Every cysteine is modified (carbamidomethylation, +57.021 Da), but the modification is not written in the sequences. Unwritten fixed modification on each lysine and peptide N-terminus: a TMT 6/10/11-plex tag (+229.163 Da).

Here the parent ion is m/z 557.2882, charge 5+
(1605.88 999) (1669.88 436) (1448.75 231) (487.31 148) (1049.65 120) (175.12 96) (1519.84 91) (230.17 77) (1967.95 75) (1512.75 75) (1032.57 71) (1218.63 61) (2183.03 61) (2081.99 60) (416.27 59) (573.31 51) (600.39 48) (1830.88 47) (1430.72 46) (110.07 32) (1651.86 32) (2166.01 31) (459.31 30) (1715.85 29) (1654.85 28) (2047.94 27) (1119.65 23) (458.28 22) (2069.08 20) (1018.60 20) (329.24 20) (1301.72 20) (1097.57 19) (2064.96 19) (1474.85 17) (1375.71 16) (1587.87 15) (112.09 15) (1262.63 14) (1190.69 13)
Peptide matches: {"VSALTNHDREPDNGKEEQER": "99%"}
PTMs: only the fixed ones | Chemical formula: C109[13C]8H190N34[15N]2O42 | Intensity explained: 29% | Cleavages seen: 11 of 19 | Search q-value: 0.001 | Stretches of unproven order: R9-E10, P11-D12, N13-E19
Annotation:
110.07 imm. H
112.09 imm. R-NH3
175.12 y1
230.17 whole tag
329.24 b1
416.27 b2
459.31 a3
487.31 b3
600.39 b4
1218.63 y8
1430.72 y10
1715.85 y12
1830.88 y13
1967.95 y14
2064.96 y15-NH3
2081.99 y15
2166.01 y16-NH3
2183.03 y16

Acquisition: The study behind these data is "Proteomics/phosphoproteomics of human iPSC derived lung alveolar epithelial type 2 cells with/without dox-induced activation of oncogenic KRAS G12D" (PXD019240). The sample under study is from Homo sapiens. Cleavage enzyme: trypsin. The instrument used was Q Exactive HF-X. Peaks come from MaxQuant's processed lists, in which most multiply charged fragments are given as 1+.